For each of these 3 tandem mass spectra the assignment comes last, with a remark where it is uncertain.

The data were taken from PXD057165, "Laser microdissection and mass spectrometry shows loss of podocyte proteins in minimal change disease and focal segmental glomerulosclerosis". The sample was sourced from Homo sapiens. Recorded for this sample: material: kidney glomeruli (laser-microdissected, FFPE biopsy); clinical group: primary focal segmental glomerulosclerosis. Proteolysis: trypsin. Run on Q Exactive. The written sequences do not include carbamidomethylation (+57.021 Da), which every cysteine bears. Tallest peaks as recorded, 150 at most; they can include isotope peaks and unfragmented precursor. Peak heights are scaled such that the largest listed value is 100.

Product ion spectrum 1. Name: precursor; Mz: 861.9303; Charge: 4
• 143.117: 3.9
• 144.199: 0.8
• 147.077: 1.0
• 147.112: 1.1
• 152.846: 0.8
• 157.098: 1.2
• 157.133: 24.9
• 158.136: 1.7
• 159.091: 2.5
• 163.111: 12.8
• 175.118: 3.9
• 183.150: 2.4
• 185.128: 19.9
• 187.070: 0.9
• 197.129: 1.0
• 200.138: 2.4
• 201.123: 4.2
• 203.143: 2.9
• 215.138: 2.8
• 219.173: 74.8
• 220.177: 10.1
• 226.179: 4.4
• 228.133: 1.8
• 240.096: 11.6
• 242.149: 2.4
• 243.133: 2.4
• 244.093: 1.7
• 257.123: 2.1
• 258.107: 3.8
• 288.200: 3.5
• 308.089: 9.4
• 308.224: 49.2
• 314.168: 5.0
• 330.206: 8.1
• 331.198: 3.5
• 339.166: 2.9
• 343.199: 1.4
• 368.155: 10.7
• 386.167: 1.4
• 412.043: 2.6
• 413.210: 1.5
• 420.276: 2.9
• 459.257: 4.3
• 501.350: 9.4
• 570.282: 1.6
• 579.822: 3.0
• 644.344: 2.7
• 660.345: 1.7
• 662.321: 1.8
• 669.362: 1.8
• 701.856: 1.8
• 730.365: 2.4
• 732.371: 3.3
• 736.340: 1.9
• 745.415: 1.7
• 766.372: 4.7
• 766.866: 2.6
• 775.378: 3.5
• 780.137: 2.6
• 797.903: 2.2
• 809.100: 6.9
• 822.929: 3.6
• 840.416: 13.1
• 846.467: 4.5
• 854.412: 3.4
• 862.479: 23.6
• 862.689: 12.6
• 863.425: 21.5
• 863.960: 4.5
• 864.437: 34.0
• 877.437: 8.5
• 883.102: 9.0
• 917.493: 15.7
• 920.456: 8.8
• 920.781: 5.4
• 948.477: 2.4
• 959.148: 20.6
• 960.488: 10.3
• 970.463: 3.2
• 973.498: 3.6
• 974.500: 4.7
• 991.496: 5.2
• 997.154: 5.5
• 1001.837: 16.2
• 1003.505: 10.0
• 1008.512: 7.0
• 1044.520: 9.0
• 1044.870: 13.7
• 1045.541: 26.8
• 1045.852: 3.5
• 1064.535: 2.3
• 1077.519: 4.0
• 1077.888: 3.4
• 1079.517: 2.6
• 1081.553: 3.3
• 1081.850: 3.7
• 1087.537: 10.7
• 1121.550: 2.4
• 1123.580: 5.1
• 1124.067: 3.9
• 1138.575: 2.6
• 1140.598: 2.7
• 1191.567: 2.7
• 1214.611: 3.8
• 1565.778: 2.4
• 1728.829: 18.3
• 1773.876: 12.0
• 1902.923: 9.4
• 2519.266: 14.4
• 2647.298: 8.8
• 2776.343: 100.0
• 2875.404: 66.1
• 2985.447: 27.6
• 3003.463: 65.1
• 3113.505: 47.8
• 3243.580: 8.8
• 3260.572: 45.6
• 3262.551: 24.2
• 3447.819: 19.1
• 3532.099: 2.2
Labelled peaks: y1 at 175.12, y2 at 288.20, y4 at 501.35, y6 at 745.42, y7 at 846.47, y8 at 917.49, y8^2 at 459.26, y9 at 1045.54, y10^2 at 579.82, y11^2 at 644.34, y12^2 at 701.86, y13^2 at 766.37, y14^2 at 822.93, y15 at 1773.88, y16 at 1902.92, y17^2 at 1008.51, y22 at 2647.30, y22^3 at 883.10, y23 at 2776.34, y24 at 2875.40, y24^3 at 959.15, y25 at 3003.46, y25^3 at 1001.84, y26^3 at 1044.52, y27 at 3260.57, y27^3 at 1087.54, b2 at 185.13, b3 at 314.17, b5 at 570.28, b6 at 669.36, b18^2 at 1079.52, y25-18 at 2985.45, y26-18 at 3113.51, y27-17 at 3243.58, b16-18^2 at 948.48, b20-18^2 at 1191.57, a2 at 157.13, int(DA) at 187.07, int(QV-28) at 200.14, int(LE-28) at 215.14, int(QV) at 228.13, int(EQ-18) at 240.10, int(QL) at 242.15, int(LE) at 243.13, int(QQ) at 257.12, int(EQ) at 258.11, int(TQL) at 343.20, int(EQQ-18) at 368.16, int(EQQ) at 386.17, a2 M+1 at 158.14
Likeliest peptide: ALEQQVEEMK[+14.0157]TQLEELEDELQATEDAK[+14.0157]LR (60%); ALEQQVEE[+14.0157]MKTQLEELEDELQATEDAK[+14.0157]LR (20%); ALEQQVE[+14.0157]EMKTQLEELEDELQATEDAK[+14.0157]LR (5%)
Positional isomers that this scan does not fully resolve.

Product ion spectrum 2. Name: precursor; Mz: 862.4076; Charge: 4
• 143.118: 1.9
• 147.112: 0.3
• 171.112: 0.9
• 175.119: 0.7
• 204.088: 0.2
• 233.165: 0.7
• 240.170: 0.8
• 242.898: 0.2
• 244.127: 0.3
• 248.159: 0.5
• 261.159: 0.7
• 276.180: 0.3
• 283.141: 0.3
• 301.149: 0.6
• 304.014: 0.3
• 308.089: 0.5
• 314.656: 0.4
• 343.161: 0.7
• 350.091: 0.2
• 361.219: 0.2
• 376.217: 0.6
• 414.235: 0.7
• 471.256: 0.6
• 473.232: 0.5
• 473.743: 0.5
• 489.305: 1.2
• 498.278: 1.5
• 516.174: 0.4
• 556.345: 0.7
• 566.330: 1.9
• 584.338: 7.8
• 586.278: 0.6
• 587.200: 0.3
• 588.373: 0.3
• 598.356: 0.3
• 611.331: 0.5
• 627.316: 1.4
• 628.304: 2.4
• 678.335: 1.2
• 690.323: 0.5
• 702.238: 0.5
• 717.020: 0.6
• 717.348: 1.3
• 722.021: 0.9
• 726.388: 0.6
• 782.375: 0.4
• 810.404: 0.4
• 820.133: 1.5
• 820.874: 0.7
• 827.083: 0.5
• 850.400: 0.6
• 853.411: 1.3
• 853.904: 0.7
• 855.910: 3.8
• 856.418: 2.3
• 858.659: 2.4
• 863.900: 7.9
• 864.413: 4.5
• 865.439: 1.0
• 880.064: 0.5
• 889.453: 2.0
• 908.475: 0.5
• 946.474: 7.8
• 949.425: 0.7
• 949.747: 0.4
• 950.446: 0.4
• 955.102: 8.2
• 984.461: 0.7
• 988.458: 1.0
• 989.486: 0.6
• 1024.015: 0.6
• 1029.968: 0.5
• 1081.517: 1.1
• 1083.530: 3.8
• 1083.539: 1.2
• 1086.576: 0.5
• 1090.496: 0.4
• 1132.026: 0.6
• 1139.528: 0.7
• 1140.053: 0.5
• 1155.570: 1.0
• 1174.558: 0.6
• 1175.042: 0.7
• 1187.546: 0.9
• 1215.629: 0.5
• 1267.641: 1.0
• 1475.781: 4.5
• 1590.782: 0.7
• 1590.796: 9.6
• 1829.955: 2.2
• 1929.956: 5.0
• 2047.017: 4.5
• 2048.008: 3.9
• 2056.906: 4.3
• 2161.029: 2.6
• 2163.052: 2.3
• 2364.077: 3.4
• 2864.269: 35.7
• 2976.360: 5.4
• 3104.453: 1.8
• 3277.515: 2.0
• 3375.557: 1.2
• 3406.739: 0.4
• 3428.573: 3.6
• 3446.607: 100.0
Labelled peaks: y1 at 175.12, y3 at 361.22, y4 at 498.28, y5 at 627.32, y6 at 726.39, y7 at 889.45, y8 at 946.47, y8^2 at 473.74, y9 at 1083.53, y11 at 1267.64, y14 at 1590.80, y16 at 1829.96, y18 at 2047.02, y18^2 at 1024.02, y19^2 at 1081.52, y21^2 at 1174.56, y25^3 at 955.10, y26 at 2976.36, y27 at 3104.45, y30 at 3375.56, b2 at 171.11, b4 at 343.16, b5 at 471.26, b6 at 584.34, b20^2 at 1090.50, b22 at 2364.08, b6-18 at 566.33, a2 at 143.12, a6 at 556.35, p at 3446.61, int(GDK) at 301.15, int(GDKL) at 414.24, int(PECE) at 516.17, int(PECEAD) at 702.24, y18 M+1 at 2048.01
Likeliest peptide: AVGDKLPECEADDGCPK[+14.0157]PPEIAHGYVEHSVR (35%)

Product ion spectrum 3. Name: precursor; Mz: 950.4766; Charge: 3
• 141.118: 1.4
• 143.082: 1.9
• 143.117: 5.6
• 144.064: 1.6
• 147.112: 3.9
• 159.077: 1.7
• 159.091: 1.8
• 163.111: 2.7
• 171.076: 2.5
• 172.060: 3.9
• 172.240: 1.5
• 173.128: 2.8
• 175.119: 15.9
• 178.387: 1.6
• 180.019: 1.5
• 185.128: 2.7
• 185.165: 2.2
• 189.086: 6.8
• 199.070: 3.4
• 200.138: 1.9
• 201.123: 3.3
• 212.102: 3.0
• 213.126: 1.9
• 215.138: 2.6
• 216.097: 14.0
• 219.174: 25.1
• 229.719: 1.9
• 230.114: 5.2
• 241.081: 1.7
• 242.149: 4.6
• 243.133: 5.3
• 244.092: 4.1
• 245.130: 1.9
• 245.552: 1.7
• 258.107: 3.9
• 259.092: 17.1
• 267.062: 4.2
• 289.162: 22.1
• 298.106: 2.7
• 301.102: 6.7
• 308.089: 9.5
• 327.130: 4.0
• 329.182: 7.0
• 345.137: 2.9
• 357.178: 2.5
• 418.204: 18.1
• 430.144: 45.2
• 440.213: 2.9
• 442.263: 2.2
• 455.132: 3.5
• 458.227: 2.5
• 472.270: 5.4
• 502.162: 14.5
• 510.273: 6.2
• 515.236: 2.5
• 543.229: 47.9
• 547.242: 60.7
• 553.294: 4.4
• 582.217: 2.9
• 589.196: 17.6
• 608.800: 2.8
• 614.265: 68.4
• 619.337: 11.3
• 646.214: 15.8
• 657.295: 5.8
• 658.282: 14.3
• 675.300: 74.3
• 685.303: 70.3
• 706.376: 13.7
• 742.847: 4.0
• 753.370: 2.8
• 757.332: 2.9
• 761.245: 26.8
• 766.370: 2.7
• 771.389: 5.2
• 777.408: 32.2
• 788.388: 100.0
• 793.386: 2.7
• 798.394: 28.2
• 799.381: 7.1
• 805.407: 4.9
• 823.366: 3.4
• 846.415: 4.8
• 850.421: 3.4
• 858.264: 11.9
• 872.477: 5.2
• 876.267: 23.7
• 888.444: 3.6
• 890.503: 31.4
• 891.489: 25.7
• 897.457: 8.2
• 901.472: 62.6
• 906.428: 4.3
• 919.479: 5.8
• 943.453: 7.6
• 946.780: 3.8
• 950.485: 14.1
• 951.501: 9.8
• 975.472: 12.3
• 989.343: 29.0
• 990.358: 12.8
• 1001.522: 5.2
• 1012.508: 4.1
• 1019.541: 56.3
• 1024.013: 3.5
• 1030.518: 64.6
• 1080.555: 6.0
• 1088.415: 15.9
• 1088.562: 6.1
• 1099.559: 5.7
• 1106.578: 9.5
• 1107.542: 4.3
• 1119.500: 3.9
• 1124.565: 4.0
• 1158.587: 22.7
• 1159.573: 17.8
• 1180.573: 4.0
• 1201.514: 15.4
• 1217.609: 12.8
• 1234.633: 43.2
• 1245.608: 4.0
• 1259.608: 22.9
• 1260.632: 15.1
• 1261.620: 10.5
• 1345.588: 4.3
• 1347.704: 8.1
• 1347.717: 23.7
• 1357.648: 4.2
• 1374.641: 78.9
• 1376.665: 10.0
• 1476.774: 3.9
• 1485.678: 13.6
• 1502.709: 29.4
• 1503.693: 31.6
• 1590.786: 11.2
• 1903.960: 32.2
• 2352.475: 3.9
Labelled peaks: y1 at 175.12, y2 at 289.16, y3 at 418.20, y4 at 547.24, y5 at 675.30, y6 at 788.39, y7 at 901.47, y8 at 1030.52, y9 at 1158.59, y10 at 1259.61, y11 at 1374.64, y12 at 1502.71, b2 at 215.14, b4 at 472.27, b5 at 619.34, b6 at 706.38, b7 at 777.41, b8 at 890.50, b9 at 1019.54, b9^2 at 510.27, b10 at 1106.58, b11 at 1234.63, b12 at 1347.72, b14 at 1590.79, b15^2 at 846.42, y5-18 at 657.30, y5-17 at 658.28, y8-18 at 1012.51, y11-17 at 1357.65, y12-17 at 1485.68, y12-18^2 at 742.85, y13-18^2 at 799.38, y19-17^2 at 1107.54, y20-18^2 at 1180.57, b8-18 at 872.48, b9-18 at 1001.52, b10-18 at 1088.56, b11-17 at 1217.61, int(SA) at 159.08, int(AL) at 185.13, int(TQ-18) at 212.10, int(SQ) at 216.10, int(TQ) at 230.11, int(EE-18) at 241.08, int(QL) at 242.15, int(LE) at 243.13, int(QD) at 244.09, int(QE) at 258.11, int(EE) at 259.09, int(ESQ-18) at 327.13, int(SQL) at 329.18, int(ESQ) at 345.14, int(LQD) at 357.18, int(LESQ) at 458.23
Likeliest peptide: LTK[+14.0157]DFSALESQLQDTQELLQEENR (65%); LTKD[+14.0157]FSALESQLQDTQELLQEENR (20%)
Positional isomers that this scan does not fully resolve.